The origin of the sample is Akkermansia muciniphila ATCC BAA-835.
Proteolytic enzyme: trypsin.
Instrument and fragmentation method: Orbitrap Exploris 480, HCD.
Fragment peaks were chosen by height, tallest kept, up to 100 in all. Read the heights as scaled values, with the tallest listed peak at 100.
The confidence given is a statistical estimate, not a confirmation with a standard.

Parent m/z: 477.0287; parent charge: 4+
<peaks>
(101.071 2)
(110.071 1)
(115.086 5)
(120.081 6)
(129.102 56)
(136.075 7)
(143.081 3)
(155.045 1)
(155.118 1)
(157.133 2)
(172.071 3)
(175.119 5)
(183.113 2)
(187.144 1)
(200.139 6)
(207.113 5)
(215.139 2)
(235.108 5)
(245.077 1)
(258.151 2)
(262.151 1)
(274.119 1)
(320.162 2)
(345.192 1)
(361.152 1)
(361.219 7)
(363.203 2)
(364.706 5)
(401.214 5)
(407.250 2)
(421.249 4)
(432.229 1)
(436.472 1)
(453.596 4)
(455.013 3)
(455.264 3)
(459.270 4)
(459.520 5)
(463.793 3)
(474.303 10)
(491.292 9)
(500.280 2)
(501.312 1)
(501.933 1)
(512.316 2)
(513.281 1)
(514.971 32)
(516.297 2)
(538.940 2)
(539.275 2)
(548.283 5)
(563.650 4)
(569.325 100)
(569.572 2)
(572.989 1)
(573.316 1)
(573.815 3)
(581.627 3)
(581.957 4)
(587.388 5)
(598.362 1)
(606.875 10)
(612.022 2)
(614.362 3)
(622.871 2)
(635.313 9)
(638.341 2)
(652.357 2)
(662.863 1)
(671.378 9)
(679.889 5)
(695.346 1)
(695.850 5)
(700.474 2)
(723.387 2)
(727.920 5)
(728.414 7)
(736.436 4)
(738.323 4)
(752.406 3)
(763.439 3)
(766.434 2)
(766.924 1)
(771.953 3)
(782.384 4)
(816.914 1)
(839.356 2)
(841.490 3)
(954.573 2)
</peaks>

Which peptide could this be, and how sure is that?
AKYAINGFGRIGRNVLR - 0.99

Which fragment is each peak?
- y1, 175.119
- y4, 501.312
- y11^2, 622.871
- y12^2, 679.889
- y12^3, 453.596
- y13^2, 736.436
- y13^3, 491.292
- y14^2, 771.953
- y14^3, 514.971
- y15^3, 569.325
- y16^3, 612.022
- y16^4, 459.270
- b2, 200.139
- b3, 363.203
- y9-17^2, 512.316
- y11-17^2, 614.362
- y12-17^2, 671.378
- y13-17^2, 727.920
- y14-17^2, 763.439
- b2-17, 183.113
- b3-18, 345.192
- internal NG, 172.071
- internal YA-28, 207.113
- internal YA, 235.108
- F immonium, 120.081
- Y immonium, 136.075
- y16^4 isotope, 459.520